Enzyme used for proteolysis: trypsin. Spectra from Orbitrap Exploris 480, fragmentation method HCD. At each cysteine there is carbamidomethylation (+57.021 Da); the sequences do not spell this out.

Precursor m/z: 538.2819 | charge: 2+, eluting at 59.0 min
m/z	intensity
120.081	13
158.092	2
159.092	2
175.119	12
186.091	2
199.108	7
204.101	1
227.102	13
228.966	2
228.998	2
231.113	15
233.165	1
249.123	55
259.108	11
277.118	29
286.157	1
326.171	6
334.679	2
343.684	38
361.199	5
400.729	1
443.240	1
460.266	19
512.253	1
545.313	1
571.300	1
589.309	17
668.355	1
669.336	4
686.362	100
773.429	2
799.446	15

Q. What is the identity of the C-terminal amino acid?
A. R (arginine).

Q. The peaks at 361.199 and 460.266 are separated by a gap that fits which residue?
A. Difference 99.067, in line with valine (V) (residue mass 99.068).

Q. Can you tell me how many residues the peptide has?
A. Length: 8 residues.

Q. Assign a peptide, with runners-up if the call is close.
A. EFLPEVWR (secure, 99%)

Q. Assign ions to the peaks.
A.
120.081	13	immonium F
158.092	2	y1-NH3
159.092	2	immonium W
175.119	12	y1
186.091	2	?
199.108	7	int. PE-CO
204.101	1	?
227.102	13	int. PE
228.966	2	?
228.998	2	?
231.113	15	?
233.165	1	?
249.123	55	a2
259.108	11	b2-H2O
277.118	29	b2
286.157	1	int. VW
326.171	6	int. PEV
334.679	2	y5-H2O++
343.684	38	y5++
361.199	5	y2
400.729	1	?
443.240	1	y3-NH3
460.266	19	y3
512.253	1	int. PEVW
545.313	1	?
571.300	1	y4-H2O
589.309	17	y4
668.355	1	y5-H2O
669.336	4	y5-NH3
686.362	100	y5
773.429	2	?
799.446	15	y6

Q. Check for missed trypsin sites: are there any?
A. None were missed.

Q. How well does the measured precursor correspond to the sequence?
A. We calculate m/z 538.2822, so the error is -0.5 ppm.

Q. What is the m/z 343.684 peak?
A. The ion y5++ gives the peak at m/z 343.684; it corresponds to the last 5 residues (PEVWR), charge 2+.

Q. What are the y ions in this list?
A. y1, y2, y3, y4, y5 and y6.